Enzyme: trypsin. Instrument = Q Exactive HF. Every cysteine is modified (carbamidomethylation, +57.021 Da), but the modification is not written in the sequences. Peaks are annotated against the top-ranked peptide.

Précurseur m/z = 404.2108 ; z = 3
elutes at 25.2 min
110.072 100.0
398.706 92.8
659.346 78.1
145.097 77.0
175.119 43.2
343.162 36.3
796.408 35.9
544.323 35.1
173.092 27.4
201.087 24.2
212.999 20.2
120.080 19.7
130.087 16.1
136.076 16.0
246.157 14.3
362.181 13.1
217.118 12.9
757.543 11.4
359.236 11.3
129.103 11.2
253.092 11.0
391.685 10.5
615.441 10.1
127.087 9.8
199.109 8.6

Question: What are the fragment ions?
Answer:
Imm-H	110.072
a2	145.097
b2	173.092
y1	175.119
int AE	201.087
y2	246.157
int HD	253.092
y3	359.236
y7²⁺	398.706
y5	544.323
y6	659.346
y7	796.408

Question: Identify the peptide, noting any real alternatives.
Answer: TAEIHDNAIAR (confidence 0.99)

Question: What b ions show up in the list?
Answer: b2.

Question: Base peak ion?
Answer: Peak m/z 110.072 -> Imm-H: the immonium ion of histidine.

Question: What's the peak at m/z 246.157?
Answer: The signal at m/z 246.157 corresponds to y2, namely the last 2 residues (AR), charge 1+.